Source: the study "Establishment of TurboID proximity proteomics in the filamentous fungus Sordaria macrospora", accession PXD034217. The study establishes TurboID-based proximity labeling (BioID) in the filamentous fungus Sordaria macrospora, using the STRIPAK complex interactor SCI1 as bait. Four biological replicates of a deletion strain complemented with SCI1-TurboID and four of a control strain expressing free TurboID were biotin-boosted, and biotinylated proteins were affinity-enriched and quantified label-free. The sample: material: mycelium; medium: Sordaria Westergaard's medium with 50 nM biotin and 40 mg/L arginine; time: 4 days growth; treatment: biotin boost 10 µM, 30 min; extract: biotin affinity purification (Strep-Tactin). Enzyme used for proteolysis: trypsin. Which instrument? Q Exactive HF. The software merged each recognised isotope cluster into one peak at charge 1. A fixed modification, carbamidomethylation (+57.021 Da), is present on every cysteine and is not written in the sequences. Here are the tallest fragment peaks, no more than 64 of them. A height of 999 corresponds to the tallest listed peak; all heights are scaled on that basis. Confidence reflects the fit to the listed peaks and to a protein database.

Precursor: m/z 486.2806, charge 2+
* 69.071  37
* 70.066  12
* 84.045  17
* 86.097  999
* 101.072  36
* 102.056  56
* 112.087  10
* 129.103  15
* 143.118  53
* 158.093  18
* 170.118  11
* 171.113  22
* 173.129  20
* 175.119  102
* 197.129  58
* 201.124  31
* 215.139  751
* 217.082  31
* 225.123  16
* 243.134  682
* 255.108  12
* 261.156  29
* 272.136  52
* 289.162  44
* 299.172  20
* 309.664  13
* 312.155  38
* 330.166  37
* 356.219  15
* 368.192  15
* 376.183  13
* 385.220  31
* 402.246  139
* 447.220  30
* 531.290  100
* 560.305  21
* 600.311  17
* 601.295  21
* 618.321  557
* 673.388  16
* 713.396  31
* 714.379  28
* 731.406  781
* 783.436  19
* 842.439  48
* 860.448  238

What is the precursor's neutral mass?
(m/z − 1.00728) × 2 = 970.547 Da.

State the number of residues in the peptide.
Its length is 9 residues.

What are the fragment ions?
261.156 y2, 376.183 y3, 447.220 y4, 560.305 y5, 673.388 y6, 171.113 b2, 299.172 b3, 129.103 y1-H2O, 783.436 y7-H2O, 143.118 a2, 84.045 imm Q-NH3, 86.097 imm L/I, 101.072 imm Q

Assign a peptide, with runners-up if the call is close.
GLQLIADNK, probability 99%

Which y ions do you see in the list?
y2, y3, y4, y5 and y6.

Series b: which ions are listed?
b2 and b3.